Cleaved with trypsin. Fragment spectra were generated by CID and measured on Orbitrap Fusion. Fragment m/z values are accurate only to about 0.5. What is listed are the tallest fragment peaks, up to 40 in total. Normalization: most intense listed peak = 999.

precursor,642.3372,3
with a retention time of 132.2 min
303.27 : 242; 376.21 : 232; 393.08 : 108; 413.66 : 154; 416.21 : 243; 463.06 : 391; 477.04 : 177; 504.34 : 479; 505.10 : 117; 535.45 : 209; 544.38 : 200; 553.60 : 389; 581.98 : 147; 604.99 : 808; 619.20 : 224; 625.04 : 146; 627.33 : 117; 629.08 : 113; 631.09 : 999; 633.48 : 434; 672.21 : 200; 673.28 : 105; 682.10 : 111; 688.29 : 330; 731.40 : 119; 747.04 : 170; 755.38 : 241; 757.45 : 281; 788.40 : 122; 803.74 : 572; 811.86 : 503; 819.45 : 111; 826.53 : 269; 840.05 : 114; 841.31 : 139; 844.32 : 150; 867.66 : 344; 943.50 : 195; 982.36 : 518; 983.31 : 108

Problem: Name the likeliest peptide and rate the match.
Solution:
#1 (tmt)-DVEALSVYM(ox)QQLQR (almost certain)

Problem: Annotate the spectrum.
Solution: 303.27 [y2], 416.21 [y3], 544.38 [y4], 553.60 [b8²⁺], 627.33 [b9²⁺], 672.21 [y5], 673.28 [y5+i], 755.38 [b11²⁺], 757.45 [b5], 811.86 [b12²⁺], 819.45 [y6], 844.32 [b6], 943.50 [b7], 982.36 [y7], 983.31 [y7+i]

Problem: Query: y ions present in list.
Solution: y2, y3, y4, y5, y6 and y7.

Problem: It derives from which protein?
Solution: L-type lectin-like domain-containing protein (PAPYR_3401, A0ABQ8URN2), residues 376 to 389.

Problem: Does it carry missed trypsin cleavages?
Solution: Missed sites: 0.

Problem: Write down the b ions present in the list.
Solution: b5, b6, b7, b8, b9, b11 and b12.